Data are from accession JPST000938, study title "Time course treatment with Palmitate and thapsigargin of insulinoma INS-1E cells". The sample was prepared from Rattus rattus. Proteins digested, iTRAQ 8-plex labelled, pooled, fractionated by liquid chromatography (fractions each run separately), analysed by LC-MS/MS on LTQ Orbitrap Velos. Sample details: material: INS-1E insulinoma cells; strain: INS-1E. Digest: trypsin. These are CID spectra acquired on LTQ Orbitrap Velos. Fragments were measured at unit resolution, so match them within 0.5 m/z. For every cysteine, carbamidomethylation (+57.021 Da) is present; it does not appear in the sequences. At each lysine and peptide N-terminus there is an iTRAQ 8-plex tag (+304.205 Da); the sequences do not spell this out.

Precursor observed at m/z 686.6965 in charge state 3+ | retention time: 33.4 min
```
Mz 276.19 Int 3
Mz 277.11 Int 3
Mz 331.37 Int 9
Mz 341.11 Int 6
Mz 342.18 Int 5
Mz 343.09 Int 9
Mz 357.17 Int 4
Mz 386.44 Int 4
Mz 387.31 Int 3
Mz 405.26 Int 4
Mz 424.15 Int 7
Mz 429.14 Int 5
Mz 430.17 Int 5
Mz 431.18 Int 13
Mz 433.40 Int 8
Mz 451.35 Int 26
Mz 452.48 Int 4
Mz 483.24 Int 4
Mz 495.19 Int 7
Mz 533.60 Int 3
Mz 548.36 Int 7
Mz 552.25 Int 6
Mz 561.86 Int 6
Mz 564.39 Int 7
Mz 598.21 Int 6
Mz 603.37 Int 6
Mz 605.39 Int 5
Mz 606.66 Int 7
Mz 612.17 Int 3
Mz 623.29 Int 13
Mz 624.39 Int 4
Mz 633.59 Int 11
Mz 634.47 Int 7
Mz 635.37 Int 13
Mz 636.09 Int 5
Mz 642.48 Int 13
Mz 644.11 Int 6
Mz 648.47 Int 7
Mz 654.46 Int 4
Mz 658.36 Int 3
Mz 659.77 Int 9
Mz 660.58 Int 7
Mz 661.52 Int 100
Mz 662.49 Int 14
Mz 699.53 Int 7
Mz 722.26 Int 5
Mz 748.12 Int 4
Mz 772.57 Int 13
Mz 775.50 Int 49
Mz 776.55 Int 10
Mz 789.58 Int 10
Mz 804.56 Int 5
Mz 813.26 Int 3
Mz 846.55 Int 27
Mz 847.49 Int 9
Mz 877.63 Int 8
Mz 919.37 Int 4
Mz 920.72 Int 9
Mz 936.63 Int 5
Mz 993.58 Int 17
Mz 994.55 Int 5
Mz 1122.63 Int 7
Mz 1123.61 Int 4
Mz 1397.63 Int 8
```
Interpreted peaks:
* 451.35 = y1
* 564.39 = y2
* 661.52 = y3
* 331.37 = y3++
* 789.58 = y4
* 936.63 = y5
* 533.60 = y6++
* 642.48 = y8++
* 548.36 = b2
* 605.39 = b3
* 775.50 = b5
* 846.55 = b6
* 993.58 = b7
* 1122.63 = b8
* 561.86 = b8++
* 635.37 = b9++
* 1397.63 = b10
* 699.53 = b10++
* 772.57 = y4-NH3
* 633.59 = y8-H2O++
* 658.36 = b4-H2O
* 405.26 = a1
* 648.47 = a4
* 452.48 = y1 iso1
* 662.49 = y3 iso1
* 776.55 = b5 iso1
* 847.49 = b6 iso1
* 994.55 = b7 iso1
* 1123.61 = b8 iso1
Call: QDGAVAM(+15.99)EM(+15.99)QPLK, probability 0.99
Elemental formula: C73[13C]14H148N22[15N]2O28S2 | Theoretical neutral mass: 2057.0747 Da | Intensity explained: 66% | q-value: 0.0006 | Protein: Plasma membrane calcium-transporting ATPase 3 (Atp2b3, Q64568) | Position in protein: 323-335 | Precursor neutral mass: 2057.068 Da